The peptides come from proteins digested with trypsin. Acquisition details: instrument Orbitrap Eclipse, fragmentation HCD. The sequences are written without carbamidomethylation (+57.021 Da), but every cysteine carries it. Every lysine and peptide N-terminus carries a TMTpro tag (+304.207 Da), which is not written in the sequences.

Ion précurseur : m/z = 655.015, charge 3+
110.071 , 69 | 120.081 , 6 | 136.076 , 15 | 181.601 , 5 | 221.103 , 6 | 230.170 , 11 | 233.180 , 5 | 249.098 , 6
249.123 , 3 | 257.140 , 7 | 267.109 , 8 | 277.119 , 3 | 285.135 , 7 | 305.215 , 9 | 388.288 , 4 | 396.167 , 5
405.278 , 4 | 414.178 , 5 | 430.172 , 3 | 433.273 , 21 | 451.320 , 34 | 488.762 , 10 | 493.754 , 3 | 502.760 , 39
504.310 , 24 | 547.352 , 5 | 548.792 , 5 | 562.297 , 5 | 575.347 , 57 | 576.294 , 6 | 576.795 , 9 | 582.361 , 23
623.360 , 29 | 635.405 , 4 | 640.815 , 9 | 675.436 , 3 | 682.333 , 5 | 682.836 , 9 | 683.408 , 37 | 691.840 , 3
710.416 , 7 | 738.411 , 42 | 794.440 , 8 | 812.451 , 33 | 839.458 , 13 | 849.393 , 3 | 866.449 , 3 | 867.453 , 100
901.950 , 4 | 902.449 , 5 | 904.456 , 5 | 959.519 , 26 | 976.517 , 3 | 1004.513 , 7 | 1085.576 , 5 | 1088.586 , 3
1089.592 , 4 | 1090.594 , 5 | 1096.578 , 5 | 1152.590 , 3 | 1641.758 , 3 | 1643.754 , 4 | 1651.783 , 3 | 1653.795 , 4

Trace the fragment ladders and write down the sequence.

The precursor m/z of 655.015 at charge 3+ translates to a neutral mass of 1962.023 Da.

Take water plus a proton (19.018) as the start and read the y series from the C-terminus:
y1 451.320: +432.302 = K(+304.21)
y2 582.361: +131.041 = M
y3 683.408: +101.047 = T
y4 812.451: +129.043 = E
y5 959.519: +147.068 = F
y6 1096.578: +137.059 = H
How far from the last y ion to MH+? 866.45 = a gap, not read here

Series: b; read from: N-terminus; start: a proton (1.007):
b1 433.273: +432.266 = Q with the terminal +304.21
b2 504.310: +71.037 = A
b3 575.347: +71.037 = A
b4 738.411: +163.064 = Y
b5 867.453: +129.042 = E
b6 1004.513: +137.060 = H

So the match is QAAYEHFETMK, and its mass works out to 1962.017 Da.

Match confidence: very high, 99%
Fragment assignments: 110.071 is immonium H, 120.081 is immonium F, 136.076 is immonium Y, 249.098 is internal-EH-H2O, 249.123 is internal-FE-CO, 257.140 is internal-HF-CO, 267.109 is internal-EH, 277.119 is internal-FE, 285.135 is internal-HF, 305.215 is intact tag, 396.167 is internal-EHF-H2O, 405.278 is a1, 414.178 is internal-EHF, 430.172 is internal-YEH, 433.273 is b1, 451.320 is y1, 493.754 is b6-H2O++, 502.760 is b6++, 504.310 is b2, 547.352 is a3, 548.792 is y6++, 575.347 is b3, 576.294 is b7++, 576.795 is b7++ M+1, 582.361 is y2, 640.815 is b8++, 682.333 is b9-H2O++, 682.836 is b9-H2O++ M+1, 683.408 is y3, 710.416 is a4, 738.411 is b4, 794.440 is y4-H2O, 812.451 is y4, 839.458 is a5, 867.453 is b5, 959.519 is y5, 976.517 is a6, 1004.513 is b6, 1096.578 is y6